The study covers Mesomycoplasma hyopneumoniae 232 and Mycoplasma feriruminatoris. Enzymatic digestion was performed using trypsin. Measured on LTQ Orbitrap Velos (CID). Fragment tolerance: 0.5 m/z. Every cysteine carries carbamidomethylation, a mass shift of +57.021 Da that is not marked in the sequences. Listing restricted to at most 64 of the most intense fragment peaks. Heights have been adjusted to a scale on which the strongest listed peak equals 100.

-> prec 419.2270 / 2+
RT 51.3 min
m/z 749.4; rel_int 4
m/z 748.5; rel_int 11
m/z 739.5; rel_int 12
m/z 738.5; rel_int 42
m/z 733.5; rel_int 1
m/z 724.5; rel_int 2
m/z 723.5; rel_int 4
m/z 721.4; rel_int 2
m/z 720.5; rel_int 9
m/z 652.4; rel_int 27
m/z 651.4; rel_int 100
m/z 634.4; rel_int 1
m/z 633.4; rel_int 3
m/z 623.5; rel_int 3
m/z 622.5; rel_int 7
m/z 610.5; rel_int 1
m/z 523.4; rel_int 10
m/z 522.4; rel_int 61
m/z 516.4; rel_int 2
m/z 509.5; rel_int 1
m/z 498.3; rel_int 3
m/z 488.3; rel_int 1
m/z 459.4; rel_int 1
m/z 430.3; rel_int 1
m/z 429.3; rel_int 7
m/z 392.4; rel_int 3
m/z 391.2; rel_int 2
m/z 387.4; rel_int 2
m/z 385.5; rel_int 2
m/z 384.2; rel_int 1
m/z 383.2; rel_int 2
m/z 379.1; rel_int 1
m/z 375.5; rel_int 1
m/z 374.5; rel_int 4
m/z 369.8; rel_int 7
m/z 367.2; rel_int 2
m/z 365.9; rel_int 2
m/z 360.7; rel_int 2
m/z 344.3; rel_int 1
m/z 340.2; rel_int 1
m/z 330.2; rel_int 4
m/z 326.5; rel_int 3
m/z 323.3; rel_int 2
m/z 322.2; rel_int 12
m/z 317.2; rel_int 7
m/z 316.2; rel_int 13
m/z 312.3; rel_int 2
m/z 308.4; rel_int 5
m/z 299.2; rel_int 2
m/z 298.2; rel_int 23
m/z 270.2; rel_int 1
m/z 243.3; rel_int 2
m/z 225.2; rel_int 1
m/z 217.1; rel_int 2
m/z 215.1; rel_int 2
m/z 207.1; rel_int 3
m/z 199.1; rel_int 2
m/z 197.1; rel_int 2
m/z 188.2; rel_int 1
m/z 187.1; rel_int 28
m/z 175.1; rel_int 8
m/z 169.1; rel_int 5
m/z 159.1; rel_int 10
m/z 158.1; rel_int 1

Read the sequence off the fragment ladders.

The precursor sits at m/z 419.2270 with charge 2+, so the neutral mass is 836.439 Da.

The y series is read from the C-terminus and starts from water plus a proton (19.018):
y1 175.1: +156.1 = R
y2 322.2: +147.1 = F
y4 522.4: +200.2 = tentatively A + E, or L/I + S, or T + V, order unknown
y5 651.4: +129.0 = E
y6 738.5: +87.1 = S
From the last y ion to the intact peptide (MH+): 98.9 = V

b fragments, read from the N-terminus, starting with one proton (1.007):
b? 187.1: +186.1 = tentatively W, or A + D, or E + G, or S + V, order unknown
b? 316.2: +129.1 = E
b? 429.3: +113.1 = L/I
Gap between the last b ion and the whole peptide (MH+, less water): 390.1 = an unresolved gap

Between the cleavages of b 429.3 and y 322.2, by the precursor mass: 87.0 = S

The peptide matched here is VSELSFR; its mass is calculated as 836.439 Da. Caveat: nothing in these steps tells L from I.

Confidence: high, 99%
Fragment matches: {"159.1": "a2", "169.1": "b2-H2O", "175.1": "y1", "187.1": "b2", "298.2": "b3-H2O", "316.2": "b3", "322.2": "y2", "369.8": "y6 2+", "429.3": "b4", "430.3": "b4 13C", "498.3": "b5-H2O", "522.4": "y4", "523.4": "y4 13C", "633.4": "y5-H2O", "651.4": "y5", "652.4": "y5 13C", "720.5": "y6-H2O", "738.5": "y6", "739.5": "y6 13C"}